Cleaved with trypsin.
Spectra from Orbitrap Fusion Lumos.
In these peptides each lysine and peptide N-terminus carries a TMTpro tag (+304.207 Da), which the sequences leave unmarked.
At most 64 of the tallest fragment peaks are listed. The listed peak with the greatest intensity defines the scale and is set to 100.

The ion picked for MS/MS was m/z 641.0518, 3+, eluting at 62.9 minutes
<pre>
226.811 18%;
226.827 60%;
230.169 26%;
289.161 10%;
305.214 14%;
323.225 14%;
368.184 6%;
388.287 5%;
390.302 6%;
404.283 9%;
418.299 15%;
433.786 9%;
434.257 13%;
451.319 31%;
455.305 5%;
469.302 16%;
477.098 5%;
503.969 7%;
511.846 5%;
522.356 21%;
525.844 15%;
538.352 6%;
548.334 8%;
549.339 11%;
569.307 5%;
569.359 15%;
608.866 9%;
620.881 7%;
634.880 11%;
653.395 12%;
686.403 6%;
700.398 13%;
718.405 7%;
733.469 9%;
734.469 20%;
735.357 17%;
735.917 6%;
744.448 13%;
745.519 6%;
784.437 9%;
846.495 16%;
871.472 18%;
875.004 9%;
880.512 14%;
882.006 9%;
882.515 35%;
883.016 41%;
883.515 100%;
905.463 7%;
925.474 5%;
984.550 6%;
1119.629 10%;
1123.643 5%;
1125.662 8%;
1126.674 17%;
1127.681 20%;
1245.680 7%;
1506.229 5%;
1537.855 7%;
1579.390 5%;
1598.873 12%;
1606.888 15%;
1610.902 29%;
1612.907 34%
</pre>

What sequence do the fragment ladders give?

The precursor ion at m/z 641.0518 carries charge 3+, so its neutral mass is 1920.134 Da.

We read the y series from the C-terminus, starting from water plus a proton (19.018):
y1 451.319: +432.301 = K(+304.21)
y2 522.356: +71.037 = A
y3 653.395: +131.039 = M
y4 784.437: +131.042 = M
y5 871.472: +87.035 = S
y6 984.550: +113.078 = L/I
Last y ion to whole peptide (MH+): 936.59 = a stretch that the mass alone does not identify

Reading, N- to C-terminus: [936.59]LSMMAK (unresolved stretches are given as masses). L is written for L/I.

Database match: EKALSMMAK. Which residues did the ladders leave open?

936.59 = (tmtpro)-EK(tmtpro)A (calculated 936.589)
Total: 1920.136 Da calculated, 1920.134 Da from the precursor.

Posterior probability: 99%
Ion assignments: 305.214: whole tag, 433.786: b2^2, 434.257: b1, 451.319: y1, 469.302: b3^2, 522.356: y2, 525.844: b4^2, 569.359: b5^2, 634.880: b6^2, 653.395: y3, 700.398: b7^2, 735.917: b8^2, 744.448: y8^2, 784.437: y4, 871.472: y5, 984.550: y6